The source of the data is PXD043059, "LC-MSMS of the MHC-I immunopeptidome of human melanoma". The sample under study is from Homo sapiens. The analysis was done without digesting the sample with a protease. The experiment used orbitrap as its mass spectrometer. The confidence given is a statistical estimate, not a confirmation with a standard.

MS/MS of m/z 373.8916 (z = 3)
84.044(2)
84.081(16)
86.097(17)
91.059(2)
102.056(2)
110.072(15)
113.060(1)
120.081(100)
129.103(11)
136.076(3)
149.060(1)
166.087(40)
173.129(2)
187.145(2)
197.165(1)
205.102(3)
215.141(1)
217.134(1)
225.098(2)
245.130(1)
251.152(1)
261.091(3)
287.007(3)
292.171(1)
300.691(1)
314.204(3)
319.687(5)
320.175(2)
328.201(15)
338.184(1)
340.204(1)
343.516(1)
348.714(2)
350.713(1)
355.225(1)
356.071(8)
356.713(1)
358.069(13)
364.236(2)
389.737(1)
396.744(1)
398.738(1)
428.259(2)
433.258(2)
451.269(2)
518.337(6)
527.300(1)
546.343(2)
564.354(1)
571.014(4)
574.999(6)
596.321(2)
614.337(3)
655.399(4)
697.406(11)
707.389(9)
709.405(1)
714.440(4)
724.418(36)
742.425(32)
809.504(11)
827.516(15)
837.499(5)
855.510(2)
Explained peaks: 84.081: Imm-K-NH3; 86.097: Imm-L/I; 110.072: Imm-H; 120.081: Imm-F; 136.076: Imm-Y; 166.087: y1; 225.098: int. HS; 251.152: int. LH; 292.171: b2; 319.687: b5-NH3^2; 320.175: int. LHS-H2O; 328.201: b5^2; 338.184: int. LHS; 364.236: int. LLH; 428.259: b7^2; 451.269: int. LLHS; 518.337: b4; 527.300: int. YLLH; 655.399: b5; 697.406: y6-H2O; 724.418: b6-H2O; 742.425: b6; 827.516: a7; 837.499: b7-H2O; 855.510: b7
Leading candidate: KYLLHSLVF
Reliability: confident
Theoretical neutral mass: 1118.6488 Da | Backbone bonds with an ion: 6 of 8 | Protein: Peroxisomal acyl-coenzyme A oxidase 3 (ACOX3, O15254) | Order taken from the database: K1-Y2